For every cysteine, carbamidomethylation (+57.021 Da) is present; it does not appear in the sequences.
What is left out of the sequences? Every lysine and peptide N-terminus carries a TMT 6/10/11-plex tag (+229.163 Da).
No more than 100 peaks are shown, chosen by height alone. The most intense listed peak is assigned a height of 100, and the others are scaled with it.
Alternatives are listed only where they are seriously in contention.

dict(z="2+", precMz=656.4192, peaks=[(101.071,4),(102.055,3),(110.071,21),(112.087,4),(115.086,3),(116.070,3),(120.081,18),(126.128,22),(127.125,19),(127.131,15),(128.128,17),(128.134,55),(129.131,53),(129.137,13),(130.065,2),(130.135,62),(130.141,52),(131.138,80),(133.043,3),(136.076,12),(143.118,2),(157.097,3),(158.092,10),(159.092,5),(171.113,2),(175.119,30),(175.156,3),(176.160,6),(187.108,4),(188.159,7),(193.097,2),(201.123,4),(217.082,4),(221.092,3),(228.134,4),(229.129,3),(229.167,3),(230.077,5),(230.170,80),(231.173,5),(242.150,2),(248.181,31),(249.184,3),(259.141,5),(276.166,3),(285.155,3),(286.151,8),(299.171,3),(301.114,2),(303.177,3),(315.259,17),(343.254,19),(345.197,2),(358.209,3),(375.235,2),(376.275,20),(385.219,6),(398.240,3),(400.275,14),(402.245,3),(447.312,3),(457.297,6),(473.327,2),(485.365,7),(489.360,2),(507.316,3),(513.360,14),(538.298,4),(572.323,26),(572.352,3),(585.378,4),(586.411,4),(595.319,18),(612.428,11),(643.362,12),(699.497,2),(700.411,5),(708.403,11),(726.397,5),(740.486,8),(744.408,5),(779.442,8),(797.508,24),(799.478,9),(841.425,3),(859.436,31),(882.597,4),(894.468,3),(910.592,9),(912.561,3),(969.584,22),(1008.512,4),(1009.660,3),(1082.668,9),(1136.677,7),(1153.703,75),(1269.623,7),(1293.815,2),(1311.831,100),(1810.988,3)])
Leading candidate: LGIVQGIVGAR (confidence 99%)
Modifications: only the fixed ones; Elemental formula: C56[13C]4H107N16[15N]O15; Calculated mass: 1310.8237 Da; Precursor mass error: +0.1 ppm; Matched intensity: 65%; Bonds covered: 9 of 10; Taxon: Homo sapiens; Residues the ladder does not order: G9-A10
Assigned peaks: 101.07 immonium Q; 112.09 immonium R-NH3; 126.13 tag reporter; 127.13 tag reporter; 127.13 tag reporter; 128.13 tag reporter; 128.13 tag reporter; 129.13 tag reporter; 129.14 tag reporter; 130.14 tag reporter; 130.14 tag reporter; 131.14 tag reporter; 158.09 y1-NH3; 175.12 y1; 228.13 int VGA; 229.13 y2-NH3; 230.17 whole tag; 231.17 whole tag isotope; 285.16 int VQG; 286.15 y3-NH3; 299.17 int QGI; 303.18 y3; 315.26 a1; 343.25 b1; 385.22 y4-NH3; 398.24 int GIVQ; 400.28 b2; 402.25 y4; 485.37 a3; 513.36 b3; 572.35 y6; 612.43 b4; 700.41 y7; 740.49 b5; 797.51 b6; 799.48 y8; 882.60 a7; 910.59 b7; 912.56 y9; 969.58 y10; 1009.66 b8; 1311.83 precursor

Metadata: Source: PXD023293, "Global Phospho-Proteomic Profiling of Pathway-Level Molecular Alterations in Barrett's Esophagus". The biological material was derived from Homo sapiens. Biopsies lysed in 8 M urea, homogenized, reduced/alkylated, trypsin digested, TMT-11plex labelled and pooled; offline reverse-phase fractionation (discovery cohort); TiO2 phosphopeptide enrichment; Easy nLC 1200 nanoflow LC on Q Exactive HF-X, HCD; MaxQuant search. Sample conditions: material: esophageal biopsy; multiplexed: Barrett's esophagus, paired adjacent normal and non-Barrett's control biopsies. Proteins were proteolysed with trypsin. Run on Q Exactive HF-X. Charge deconvolution was applied to those fragments whose charge was readable.